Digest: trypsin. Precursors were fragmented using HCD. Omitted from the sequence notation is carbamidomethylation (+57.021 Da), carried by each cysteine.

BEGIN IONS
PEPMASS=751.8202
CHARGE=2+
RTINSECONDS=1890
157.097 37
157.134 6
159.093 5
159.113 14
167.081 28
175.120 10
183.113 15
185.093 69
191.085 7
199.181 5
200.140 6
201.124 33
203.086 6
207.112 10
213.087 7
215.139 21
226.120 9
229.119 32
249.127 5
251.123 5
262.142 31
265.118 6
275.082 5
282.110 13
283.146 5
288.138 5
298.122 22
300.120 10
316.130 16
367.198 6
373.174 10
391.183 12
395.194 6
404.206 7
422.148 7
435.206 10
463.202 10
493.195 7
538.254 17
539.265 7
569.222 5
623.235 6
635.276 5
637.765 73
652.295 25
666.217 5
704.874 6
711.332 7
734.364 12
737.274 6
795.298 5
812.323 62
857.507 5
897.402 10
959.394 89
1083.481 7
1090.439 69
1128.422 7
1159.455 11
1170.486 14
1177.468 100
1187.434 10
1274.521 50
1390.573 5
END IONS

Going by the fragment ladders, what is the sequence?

The precursor m/z of 751.8202 at charge 2+ translates to a neutral mass of 1501.626 Da.

y fragments, read from the C-terminus, starting with one water and one proton (19.018):
y2 262.142: +243.124 = a gap consistent with D + K, or R + S
y3 391.183: +129.041 = E
y4 538.254: +147.071 = F
y5 652.295: +114.041 = N
y6 812.323: +160.028 = C(+57.02)
y7 959.394: +147.071 = F
y8 1090.439: +131.045 = M
y9 1177.468: +87.029 = S
y10 1274.521: +97.053 = P
From the last y ion to the intact peptide (MH+): 228.11 = a gap consistent with D + L/I, or E + V, or M + P

From these steps alone: [228.11 Da]PSMFCNFE[243.124 Da].

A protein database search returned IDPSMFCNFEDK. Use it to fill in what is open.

Gap 228.11 -> ID (228.111)
Gap 243.124 -> DK (243.122)
Peptide mass: 1501.622 Da (calculated).

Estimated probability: 99%
Fragment assignments:
262.142,y2
391.183,y3
538.254,y4
652.295,y5
812.323,y6
959.394,y7
1090.439,y8
1177.468,y9
1274.521,y10
637.765,y10++
229.119,b2
373.174,y3-H2O
795.298,y6-NH3
1159.455,y9-H2O
395.194,b4-H2O
201.124,a2
157.097,internal PS-CO
167.081,internal PS-H2O
185.093,internal PS
213.087,internal DP
275.082,internal CN
282.110,internal DPS-H2O
300.120,internal DPS
422.148,internal FCN
463.202,internal PSMF
569.222,internal FCNF
623.235,internal PSMFC
737.274,internal PSMFCN